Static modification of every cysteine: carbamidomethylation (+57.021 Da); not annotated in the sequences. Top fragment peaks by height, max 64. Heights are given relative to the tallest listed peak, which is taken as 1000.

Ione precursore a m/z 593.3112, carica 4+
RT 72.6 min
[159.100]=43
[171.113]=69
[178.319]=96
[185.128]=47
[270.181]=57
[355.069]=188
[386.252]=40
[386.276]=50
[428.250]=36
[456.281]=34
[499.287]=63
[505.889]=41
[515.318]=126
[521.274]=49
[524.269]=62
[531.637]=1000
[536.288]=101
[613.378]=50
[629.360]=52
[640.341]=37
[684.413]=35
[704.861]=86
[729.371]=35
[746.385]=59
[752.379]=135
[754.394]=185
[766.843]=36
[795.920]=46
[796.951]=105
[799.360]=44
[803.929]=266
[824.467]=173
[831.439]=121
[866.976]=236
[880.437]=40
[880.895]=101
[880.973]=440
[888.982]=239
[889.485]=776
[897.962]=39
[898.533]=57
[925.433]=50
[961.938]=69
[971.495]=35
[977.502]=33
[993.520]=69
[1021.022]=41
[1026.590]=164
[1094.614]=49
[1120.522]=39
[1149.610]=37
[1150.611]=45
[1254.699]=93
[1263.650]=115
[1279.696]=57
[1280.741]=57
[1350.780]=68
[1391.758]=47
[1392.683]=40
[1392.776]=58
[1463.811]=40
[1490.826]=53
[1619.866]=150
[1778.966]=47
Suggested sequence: AIESDGFKSLKEGQTVSFVAEK
Conf.: very likely, 90%
Theoretical neutral mass: 2369.2115 Da; Precursor mass error: +1.8 ppm; Share of listed intensity explained: 9%; Cleavages seen: 6 of 21; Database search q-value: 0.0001; Precursor neutral mass: 2369.216 Da; Order not shown by the fragments: A1-I2, E3-S4, D5-Q14, T15-S17, A20-K22
Peak assignments:
b2	185.128
y4-H2O	428.250
y10-H2O²⁺	524.269
y20³⁺	729.371
c14²⁺	754.394
b17-H2O²⁺	880.437
c17²⁺	897.962
c18²⁺	971.495
z18²⁺	977.502
z9+H	993.520
c19²⁺	1021.022

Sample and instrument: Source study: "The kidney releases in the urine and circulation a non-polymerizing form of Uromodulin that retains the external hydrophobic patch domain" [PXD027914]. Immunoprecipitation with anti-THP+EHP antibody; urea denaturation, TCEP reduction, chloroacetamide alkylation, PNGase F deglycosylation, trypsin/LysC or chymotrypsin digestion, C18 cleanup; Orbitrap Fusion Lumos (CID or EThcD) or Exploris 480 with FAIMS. Digestion was done with trypsin. The method of fragmentation was EThcD.